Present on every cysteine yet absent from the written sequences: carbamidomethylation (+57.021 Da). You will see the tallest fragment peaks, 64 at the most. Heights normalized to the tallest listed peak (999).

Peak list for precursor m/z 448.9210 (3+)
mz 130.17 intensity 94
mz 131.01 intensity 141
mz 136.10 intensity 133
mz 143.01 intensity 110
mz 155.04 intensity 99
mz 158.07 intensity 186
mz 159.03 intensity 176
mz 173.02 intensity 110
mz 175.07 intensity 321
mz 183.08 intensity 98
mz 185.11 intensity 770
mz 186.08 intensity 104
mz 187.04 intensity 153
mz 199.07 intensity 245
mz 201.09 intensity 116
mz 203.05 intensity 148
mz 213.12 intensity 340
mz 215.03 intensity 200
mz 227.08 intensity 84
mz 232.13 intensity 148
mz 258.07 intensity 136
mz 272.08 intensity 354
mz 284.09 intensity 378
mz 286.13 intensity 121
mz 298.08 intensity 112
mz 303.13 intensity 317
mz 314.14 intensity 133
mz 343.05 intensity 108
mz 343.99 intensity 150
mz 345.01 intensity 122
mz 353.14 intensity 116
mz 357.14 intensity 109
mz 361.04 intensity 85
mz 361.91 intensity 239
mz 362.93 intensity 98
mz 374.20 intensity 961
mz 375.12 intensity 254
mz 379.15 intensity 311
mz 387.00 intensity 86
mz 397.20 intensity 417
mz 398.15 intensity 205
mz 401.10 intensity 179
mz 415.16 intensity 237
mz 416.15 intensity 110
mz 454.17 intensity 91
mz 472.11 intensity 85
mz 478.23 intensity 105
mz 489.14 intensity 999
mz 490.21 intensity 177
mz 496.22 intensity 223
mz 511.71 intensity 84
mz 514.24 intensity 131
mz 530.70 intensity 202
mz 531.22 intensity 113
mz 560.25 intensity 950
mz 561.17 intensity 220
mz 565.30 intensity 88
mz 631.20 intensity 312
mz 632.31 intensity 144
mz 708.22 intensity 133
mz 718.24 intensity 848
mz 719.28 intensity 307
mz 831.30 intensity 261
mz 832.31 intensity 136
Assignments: {"y1 +R": 175.07, "y2 +G": 232.13, "y3 +A": 303.13, "y4 +A": 374.20, "y5 +D": 489.14, "y6 +A": 560.25, "y7 +A": 631.20, "y8 +S": 718.24, "y9 +I": 831.30, "b2 +VI": 213.12, "b3 +T": 314.14, "b4 +T": 415.16, "b5 +V": 514.24, "y2-NH3": 215.03, "y4-NH3": 357.14, "y5-NH3": 472.11, "b4-H2O": 397.20, "b5-H2O": 496.22, "a2": 185.11, "a3 or y3-NH3": 286.13, "y4 isotope": 375.12, "y5 isotope": 490.21, "y6 isotope": 561.17, "y7 isotope": 632.31, "y8 isotope": 719.28, "y9 isotope": 832.31}
Interpretation: VITTVISAADAAGR
Posterior probability: 0.99
Monoisotopic mass: 1343.7409 Da
Error: +0.2 ppm
Bond coverage: 12 of 13
Protein: Phycobilisome protein (Tery_0996, Q117F0)
Organism: Trichodesmium erythraeum
Neutral mass: 1343.741 Da
Specificity: one end was not made by the enzyme

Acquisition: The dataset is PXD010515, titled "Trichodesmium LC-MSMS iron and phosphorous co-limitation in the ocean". The sample originates from Trichodesmium erythraeum IMS101. The sample: strain: IMS101. Protein cleavage by trypsin. Mass spectrometer: Orbitrap Fusion. Low-resolution MS/MS; allow 0.5 m/z on fragment masses.